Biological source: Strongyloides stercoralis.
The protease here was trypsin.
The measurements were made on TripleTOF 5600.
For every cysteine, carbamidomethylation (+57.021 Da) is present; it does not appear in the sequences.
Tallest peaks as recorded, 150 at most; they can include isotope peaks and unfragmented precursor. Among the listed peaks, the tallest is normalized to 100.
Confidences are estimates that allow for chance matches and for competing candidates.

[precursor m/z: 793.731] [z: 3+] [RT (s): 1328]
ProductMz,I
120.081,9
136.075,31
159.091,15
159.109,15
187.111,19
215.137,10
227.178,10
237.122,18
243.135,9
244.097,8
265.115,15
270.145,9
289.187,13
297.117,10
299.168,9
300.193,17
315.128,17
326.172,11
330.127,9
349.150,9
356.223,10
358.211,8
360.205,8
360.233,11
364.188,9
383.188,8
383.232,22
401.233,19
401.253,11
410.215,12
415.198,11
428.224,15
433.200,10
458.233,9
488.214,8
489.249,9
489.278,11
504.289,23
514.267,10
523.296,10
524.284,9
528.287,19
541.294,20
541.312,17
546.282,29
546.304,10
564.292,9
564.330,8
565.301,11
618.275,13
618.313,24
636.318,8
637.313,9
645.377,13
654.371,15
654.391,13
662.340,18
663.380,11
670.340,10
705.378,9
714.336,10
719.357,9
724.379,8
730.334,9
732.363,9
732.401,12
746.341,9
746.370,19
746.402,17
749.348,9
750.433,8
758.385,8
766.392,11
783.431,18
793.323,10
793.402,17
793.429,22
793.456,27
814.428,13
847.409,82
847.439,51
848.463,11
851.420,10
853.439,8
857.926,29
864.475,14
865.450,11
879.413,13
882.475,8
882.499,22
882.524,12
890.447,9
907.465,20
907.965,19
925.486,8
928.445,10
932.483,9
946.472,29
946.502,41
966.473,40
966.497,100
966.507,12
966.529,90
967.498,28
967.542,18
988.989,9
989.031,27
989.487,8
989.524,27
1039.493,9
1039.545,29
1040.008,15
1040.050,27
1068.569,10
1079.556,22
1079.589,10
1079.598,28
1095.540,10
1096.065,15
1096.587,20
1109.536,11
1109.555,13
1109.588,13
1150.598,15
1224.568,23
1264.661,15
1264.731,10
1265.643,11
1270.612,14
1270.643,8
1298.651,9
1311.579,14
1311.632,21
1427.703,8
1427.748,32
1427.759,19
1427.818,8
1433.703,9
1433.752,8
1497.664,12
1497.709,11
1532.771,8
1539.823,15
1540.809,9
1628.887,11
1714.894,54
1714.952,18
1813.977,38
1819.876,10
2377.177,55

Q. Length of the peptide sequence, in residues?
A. Number of residues: 21.

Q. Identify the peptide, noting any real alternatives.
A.
* ENALLLEVWSDYVTQEEAAAK, 99%

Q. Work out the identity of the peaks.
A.
136.075: Y immonium
159.091: W immonium
244.097: b2
289.187: y3
297.117: b3-H2O
315.128: b3
330.127: internal-EEA
364.188: internal-YVT
415.198: y8-H2O++
488.214: internal-VWSD
523.296: b5-H2O
541.294: b5
546.282: y10-H2O++
618.313: y6
654.391: b6
746.370: y7
749.348: y13++
766.392: b7-NH3
783.431: b7
847.409: y8
864.475: b8-H2O
865.450: b8-NH3
882.499: b8
946.472: y9
1068.569: b9
1109.555: y10
1224.568: y11
1270.612: b11
1311.632: y12
1433.703: b12
1497.664: y13
1532.771: b13

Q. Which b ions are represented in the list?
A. b2, b3, b5, b6, b7, b8, b9, b11, b12 and b13.

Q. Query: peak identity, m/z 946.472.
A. m/z 946.472 = y9; the last 9 residues (VTQEEAAAK), charge 1+.

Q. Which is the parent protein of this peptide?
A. Myosin-3 (A0AAF5I395), residues 627 to 647 (shared; other genes: 1).

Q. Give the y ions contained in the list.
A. y3, y6, y7, y8, y9, y10, y11, y12 and y13.